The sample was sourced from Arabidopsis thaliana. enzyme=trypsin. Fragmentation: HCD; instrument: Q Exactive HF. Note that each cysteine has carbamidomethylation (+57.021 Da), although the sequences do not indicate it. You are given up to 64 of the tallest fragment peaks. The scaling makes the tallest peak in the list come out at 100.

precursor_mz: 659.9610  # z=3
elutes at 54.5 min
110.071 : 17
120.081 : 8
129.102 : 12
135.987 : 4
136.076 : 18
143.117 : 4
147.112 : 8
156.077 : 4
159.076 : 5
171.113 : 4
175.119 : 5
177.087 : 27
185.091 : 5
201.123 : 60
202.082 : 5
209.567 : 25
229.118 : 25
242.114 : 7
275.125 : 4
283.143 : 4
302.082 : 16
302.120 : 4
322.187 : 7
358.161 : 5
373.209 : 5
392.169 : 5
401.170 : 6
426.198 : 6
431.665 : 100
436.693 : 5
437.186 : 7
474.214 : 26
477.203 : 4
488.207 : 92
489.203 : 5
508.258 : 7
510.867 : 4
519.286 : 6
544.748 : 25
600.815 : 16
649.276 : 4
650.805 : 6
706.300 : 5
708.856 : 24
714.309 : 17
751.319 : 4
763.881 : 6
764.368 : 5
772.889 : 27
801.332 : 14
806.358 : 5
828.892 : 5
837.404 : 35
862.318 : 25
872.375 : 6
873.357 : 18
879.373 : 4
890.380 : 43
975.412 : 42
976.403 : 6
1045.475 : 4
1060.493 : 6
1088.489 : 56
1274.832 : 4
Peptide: HHHDGYDLLPSGPSSSNSA
How sure: high, 90%
Alternative assignments: none close
PTMs: none | Theoretical neutral mass: 1976.8613 Da | Share of listed intensity explained: 62% | Bond coverage: 7 of 18 | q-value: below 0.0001 | Observed mass: 1976.861 Da | Order taken from the database: H3-D7, P10-S11, P13-N17, S18-A19
Explained peaks: b7++ 431.665, b8++ 488.207, int. DL-CO 201.123, b9 1088.489, y10 890.380, b8 975.412, y2 177.087, b9++ 544.748, b7 862.318, int. DL 229.118, y10-NH3 873.357, imm(Y) 136.076, imm(H) 110.071, int. PSG 242.114, a9 1060.493, y10-H2O 872.375, int. PSGPS 426.198, int. PS 185.091, y2-H2O 159.076, y8 706.300, int. SN 202.082, b2 275.125, y7 649.276